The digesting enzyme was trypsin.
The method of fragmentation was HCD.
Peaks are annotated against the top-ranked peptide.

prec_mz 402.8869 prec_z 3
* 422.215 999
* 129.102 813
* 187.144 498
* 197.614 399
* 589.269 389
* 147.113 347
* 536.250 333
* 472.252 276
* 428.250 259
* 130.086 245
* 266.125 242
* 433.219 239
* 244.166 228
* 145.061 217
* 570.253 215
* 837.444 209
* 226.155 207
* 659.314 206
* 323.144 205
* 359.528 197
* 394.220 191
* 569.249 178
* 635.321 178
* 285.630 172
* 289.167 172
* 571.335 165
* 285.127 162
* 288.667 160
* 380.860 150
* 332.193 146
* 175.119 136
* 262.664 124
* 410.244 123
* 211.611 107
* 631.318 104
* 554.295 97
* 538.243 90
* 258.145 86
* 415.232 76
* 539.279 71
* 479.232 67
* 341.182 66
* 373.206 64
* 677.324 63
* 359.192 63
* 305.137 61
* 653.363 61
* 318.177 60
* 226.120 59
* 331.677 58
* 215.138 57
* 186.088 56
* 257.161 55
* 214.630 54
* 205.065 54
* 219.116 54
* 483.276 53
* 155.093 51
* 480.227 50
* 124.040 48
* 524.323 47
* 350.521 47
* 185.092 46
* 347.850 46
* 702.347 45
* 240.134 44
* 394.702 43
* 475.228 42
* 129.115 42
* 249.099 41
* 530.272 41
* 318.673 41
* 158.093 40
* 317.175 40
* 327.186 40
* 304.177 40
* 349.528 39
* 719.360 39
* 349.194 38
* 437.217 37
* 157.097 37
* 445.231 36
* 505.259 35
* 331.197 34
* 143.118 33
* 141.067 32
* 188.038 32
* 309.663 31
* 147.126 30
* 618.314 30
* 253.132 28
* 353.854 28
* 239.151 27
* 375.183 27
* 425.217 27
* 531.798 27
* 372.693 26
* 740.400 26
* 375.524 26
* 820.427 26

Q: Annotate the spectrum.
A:
y1-H2O	129.102
y1-NH3	130.086
b2	145.061
y1	147.113
y3-H2O 2+	157.097
y4 2+	214.630
y2-H2O	226.155
y2	244.166
b7-H2O 2+	317.175
y6-H2O 2+	318.177
y6-NH3 2+	318.673
y6 2+	327.186
y3	331.197
y4-H2O	410.244
y4	428.250
y9 2+	483.276
y10 2+	531.798
y5-NH3	539.279
b6	554.295
y6	653.363
y7	740.400
y8-NH3	820.427
y8	837.444

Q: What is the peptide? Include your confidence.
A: GSPKPSPQPSPK
Posterior probability: 0.99
Lower-ranked matches: none found

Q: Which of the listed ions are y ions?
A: y1, y2, y3, y4, y6, y7, y8, y9 and y10.

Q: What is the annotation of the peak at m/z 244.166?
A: m/z 244.166 is y2: the last 2 residues (PK), charge 1+.

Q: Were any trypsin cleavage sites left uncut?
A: There are none.

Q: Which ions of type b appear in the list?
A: b2 and b6.